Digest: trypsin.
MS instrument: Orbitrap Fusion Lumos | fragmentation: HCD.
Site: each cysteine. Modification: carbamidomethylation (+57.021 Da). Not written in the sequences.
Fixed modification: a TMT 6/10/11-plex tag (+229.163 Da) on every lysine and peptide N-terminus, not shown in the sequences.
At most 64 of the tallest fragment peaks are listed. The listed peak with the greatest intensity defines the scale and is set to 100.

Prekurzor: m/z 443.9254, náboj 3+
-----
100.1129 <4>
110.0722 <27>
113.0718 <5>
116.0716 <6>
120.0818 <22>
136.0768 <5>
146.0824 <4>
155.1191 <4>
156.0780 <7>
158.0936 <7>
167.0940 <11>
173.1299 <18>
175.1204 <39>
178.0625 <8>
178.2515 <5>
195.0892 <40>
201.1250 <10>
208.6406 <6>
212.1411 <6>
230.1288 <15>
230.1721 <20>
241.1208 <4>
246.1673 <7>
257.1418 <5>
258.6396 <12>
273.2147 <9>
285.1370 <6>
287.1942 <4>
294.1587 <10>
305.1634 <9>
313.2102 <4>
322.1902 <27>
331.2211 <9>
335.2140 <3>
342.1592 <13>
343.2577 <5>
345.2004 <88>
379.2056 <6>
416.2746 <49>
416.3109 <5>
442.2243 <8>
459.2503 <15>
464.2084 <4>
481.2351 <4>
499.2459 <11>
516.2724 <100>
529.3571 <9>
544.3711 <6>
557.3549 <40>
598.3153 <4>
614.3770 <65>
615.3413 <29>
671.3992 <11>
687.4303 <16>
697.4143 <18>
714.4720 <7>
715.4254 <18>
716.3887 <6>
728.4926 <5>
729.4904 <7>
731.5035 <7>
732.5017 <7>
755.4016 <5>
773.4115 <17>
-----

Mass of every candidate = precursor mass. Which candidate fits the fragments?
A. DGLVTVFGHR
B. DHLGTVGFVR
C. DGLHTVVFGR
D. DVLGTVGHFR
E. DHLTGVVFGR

Option D. The b and y ion matches total 8 for A, 2 for B, 3 for C, 13 for D and 3 for E.

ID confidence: 0.99
Marked peaks:
110.07 → imm. H
120.08 → imm. F
158.09 → y1-NH3
167.09 → int. GH-CO
173.13 → int. TV-CO
175.12 → y1
195.09 → int. GH
201.13 → int. TV
230.13 → y3(2+)
230.17 → whole tag
257.14 → int. HF-CO
258.64 → y4(2+)
285.14 → int. HF
294.16 → int. VGH
305.16 → y2-NH3
322.19 → y2
342.16 → int. GHF
345.20 → b1
416.27 → a2
442.22 → y3-NH3
459.25 → y3
499.25 → y4-NH3
516.27 → y4
529.36 → a3
557.35 → b3
598.32 → y5-NH3
614.38 → b4
615.34 → y5
687.43 → a5
697.41 → b5-H2O
715.43 → b5
716.39 → y6
755.40 → y7-H2O
773.41 → y7